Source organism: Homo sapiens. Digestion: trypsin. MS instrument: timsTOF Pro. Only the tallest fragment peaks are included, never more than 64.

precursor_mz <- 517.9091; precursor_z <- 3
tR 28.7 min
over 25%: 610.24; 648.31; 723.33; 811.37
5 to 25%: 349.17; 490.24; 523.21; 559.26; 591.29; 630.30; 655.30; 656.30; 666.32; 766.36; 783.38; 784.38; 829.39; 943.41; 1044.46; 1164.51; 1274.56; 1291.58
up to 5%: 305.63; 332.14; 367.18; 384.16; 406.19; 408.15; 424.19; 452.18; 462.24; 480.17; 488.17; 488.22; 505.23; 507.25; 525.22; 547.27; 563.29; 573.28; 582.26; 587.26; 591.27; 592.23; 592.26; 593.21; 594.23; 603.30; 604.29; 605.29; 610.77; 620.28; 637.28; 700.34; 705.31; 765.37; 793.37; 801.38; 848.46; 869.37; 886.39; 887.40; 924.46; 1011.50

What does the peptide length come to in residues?
13 residues long.

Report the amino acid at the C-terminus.
Arginine, i.e. R.

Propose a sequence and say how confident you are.
ELAGHTGYLSC[+71.0371]C[+71.0371]R [0.99]

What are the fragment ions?
305.63 y4++ | 332.14 y2-NH3 | 349.17 y2 | 406.19 b8-H2O++ | 490.24 b5-H2O | 523.21 y3 | 582.26 y9-H2O++ | 591.27 y9++ | 591.29 b6-H2O | 592.23 y4-H2O | 593.21 y4-NH3 | 610.24 y4 | 610.77 y10-H2O++ | 648.31 b7-H2O | 655.30 y11++ | 666.32 b7 | 705.31 y5-H2O | 723.33 y5 | 811.37 b8-H2O | 829.39 b8 | 869.37 y6-NH3 | 886.39 y6 | 924.46 b9-H2O | 943.41 y7 | 1011.50 b10-H2O | 1044.46 y8 | 1291.58 y11-H2O